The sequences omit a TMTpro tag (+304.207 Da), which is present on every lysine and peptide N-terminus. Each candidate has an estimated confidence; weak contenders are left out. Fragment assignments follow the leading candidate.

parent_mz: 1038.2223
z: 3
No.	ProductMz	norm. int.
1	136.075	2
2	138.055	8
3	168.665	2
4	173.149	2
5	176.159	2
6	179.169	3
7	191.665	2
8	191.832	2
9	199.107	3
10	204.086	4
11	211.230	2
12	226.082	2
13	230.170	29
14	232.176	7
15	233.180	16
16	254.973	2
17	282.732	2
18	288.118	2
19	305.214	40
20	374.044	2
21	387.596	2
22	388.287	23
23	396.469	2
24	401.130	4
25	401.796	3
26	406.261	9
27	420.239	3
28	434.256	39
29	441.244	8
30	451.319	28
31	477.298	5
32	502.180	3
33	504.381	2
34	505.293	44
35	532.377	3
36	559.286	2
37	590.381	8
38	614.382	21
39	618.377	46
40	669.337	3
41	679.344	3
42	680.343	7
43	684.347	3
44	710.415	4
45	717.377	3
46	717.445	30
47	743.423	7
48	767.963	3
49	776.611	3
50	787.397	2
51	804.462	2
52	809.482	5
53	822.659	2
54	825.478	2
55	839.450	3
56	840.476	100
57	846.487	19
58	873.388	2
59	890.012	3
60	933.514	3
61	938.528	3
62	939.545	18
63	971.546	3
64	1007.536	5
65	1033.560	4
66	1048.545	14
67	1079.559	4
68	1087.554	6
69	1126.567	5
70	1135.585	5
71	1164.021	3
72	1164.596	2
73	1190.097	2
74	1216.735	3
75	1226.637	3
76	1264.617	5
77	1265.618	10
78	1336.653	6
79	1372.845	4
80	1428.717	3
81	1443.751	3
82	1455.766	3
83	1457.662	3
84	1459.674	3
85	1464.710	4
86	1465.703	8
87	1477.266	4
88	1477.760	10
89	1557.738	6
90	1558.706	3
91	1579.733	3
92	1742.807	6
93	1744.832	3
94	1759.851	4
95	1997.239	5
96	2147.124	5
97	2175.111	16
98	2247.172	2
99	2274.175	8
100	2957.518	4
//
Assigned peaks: y1 +K = 451.319, y2 +Y = 614.382, y3 +E = 743.423, y4 +P = 840.476, y5 +V = 939.545, y7(2+) +YK = 767.963, b1 +E = 434.256, b2 +A = 505.293, b3 +I = 618.377, b4 +V = 717.445, b5 +E = 846.487, b6 +S = 933.514, b7 +D = 1048.545, b8 +S = 1135.585, b9 +E = 1264.617, b11 +AE = 1464.710, b14(2+) +NYK = 1087.554, y15-NH3(2+) = 1190.097, a1 = 406.261, a2 = 477.298, a3 = 590.381, int(SEA) = 288.118, int(KV-CO) = 504.381, int(KV) = 532.377, int(NYK) = 710.415, int(NYKV) = 809.482, imm(Y) = 136.075, cleaved tag = 305.214
Best candidate: EAIVESDSEAENYKVPEYK
Estimated confidence: almost certain
Mods: only the fixed ones; Elemental formula: C120[13C]21H221N25[15N]6O46; Calculated monoisotopic mass: 3111.6434 Da; Precursor mass error: +0.5 ppm; Cleavages seen: 16 of 18; Precursor neutral mass: 3111.645 Da; Residues whose order the peaks leave open: A10-E11, Y13-K14

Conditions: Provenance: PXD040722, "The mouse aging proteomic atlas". The sample was obtained from Mus musculus. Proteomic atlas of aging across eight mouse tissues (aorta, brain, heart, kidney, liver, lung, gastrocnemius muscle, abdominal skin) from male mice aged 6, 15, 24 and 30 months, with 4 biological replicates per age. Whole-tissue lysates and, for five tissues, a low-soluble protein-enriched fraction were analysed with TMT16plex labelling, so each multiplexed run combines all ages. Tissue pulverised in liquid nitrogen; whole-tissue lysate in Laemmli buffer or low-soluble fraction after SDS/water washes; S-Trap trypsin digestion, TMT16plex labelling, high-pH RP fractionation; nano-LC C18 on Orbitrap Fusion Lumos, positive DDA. Sample conditions: strain: C57BL/6J; genotype: wild type; mixed in run: ages 6, 15, 24 and 30 months. Enzyme: trypsin. MS used: Orbitrap Fusion Lumos.